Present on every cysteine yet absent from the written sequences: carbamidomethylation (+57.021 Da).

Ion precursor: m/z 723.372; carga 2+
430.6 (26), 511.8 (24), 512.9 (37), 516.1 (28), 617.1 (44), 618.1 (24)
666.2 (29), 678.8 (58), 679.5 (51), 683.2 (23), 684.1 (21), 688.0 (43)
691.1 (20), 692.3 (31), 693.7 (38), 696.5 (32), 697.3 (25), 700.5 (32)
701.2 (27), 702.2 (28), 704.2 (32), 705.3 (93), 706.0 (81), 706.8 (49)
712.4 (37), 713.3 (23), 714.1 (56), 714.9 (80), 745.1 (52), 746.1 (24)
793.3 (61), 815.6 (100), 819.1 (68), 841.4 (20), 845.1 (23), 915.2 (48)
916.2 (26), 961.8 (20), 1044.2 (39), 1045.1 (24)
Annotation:
precursor-H2O²⁺: 714.1
y6: 745.1
y8: 915.2
y5: 617.1
y9: 1044.2
y12²⁺: 666.2
y4: 516.1
b7: 701.2
y8+i: 916.2
y6+i: 746.1
y9+i: 1045.1
y5+i: 618.1
b7-H2O: 683.2
Plausible peptides:
1) NSSLEGLQTNVQR | near certain, 99%
Modifications: none
Calculated monoisotopic mass: 1444.7270 Da
Share of listed intensity explained: 28%
Bond coverage: 6 of 12
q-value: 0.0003
Observed mass: 1444.729 Da
Residues the ladder does not order: S2-L4, G6-L7, N10-R13

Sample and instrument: Protein digestion was performed with trypsin. Ion dissociation was performed by CID. Low-resolution MS/MS; allow 0.5 m/z on fragment masses.